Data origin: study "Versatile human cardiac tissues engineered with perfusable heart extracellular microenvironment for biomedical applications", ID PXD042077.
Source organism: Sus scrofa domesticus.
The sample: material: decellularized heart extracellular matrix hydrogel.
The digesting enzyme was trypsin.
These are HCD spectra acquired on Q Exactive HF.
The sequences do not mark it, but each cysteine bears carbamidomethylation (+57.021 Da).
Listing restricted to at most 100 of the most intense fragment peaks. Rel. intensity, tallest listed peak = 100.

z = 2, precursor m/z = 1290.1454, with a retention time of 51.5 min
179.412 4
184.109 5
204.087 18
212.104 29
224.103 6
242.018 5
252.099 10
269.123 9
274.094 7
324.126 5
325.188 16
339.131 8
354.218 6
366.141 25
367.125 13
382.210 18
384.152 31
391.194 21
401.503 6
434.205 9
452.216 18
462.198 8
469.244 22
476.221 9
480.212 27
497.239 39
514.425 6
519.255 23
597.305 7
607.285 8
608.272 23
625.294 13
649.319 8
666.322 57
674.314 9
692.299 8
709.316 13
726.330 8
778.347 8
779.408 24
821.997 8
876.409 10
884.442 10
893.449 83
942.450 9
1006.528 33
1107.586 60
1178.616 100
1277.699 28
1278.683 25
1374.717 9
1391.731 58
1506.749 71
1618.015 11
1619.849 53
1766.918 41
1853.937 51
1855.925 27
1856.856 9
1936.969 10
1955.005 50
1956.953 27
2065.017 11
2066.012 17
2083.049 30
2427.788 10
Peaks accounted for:
  391.194 y3 +TDR
  519.255 y4 +Q
  666.322 y5 +F
  779.408 y6 +I
  893.449 y7 +N
  1006.528 y8 +L
  1107.586 y9 +T
  1178.616 y10 +A
  1277.699 y11 +V
  1391.731 y12 +N
  1506.749 y13 +D
  1619.849 y14 +L
  1766.918 y15 +F
  1853.937 y16 +S
  1955.005 y17 +T
  2083.049 y18 +Q
  384.152 b4
  497.239 b5 +I
  625.294 b6 +Q
  726.330 b7 +T
  876.409 y7-17
  1374.717 y12-17
  1936.969 y17-18
  2065.017 y18-18
  2066.012 y18-17
  252.099 b3-18
  366.141 b4-18
  367.125 b4-17
  480.212 b5-17
  607.285 b6-18
  608.272 b6-17
  709.316 b7-17
  942.450 b9-18
  469.244 a5
  597.305 a6
  184.109 internal PN-28
  212.104 internal PN
  269.123 internal GPN
  325.188 internal PNI
  382.210 internal GPNI
Putative peptide: DGPNIQTSFLDNVATLNIFQTDR [99%]
Modifications: none; Formula: C112H175N31O39; Precursor error: +3.8 ppm; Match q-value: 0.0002; Observed mass: 2578.276 Da; Order not shown by the fragments: D1-N4, T21-R23